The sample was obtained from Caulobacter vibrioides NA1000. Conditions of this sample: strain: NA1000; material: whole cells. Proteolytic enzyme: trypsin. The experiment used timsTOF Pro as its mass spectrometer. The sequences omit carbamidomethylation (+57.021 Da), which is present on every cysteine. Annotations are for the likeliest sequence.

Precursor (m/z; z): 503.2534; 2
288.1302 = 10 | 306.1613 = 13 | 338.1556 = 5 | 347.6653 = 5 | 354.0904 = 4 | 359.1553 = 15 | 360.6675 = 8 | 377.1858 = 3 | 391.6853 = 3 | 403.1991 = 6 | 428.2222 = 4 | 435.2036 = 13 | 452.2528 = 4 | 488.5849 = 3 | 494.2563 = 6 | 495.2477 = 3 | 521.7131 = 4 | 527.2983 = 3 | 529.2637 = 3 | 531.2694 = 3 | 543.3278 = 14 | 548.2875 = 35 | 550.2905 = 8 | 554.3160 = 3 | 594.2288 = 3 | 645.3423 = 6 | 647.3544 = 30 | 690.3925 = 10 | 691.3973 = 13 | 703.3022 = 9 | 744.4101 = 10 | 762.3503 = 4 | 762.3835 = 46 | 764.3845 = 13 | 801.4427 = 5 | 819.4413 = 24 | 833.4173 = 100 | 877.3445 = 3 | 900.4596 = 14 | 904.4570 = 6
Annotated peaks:
306.16,y2
359.16,b4
435.20,y3
494.26,prec-H2O(2+)
548.29,y4
647.35,y5
762.38,y6
833.42,y7
904.46,y8
Putative peptide: TAADVIEMR [near certain]
Calculated monoisotopic mass: 1004.4961 Da
Precursor mass error: -3.8 ppm
Matched intensity: 56%
Cleavages seen: 7 of 8
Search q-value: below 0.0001
Protein: Bifunctional glutamine synthetase adenylyltransferase/adenylyl-removing enzyme (glnE, Q9A4S7)
Residues: 842-850
Protein's organism: Caulobacter vibrioides
Stretches of unproven order: M8-R9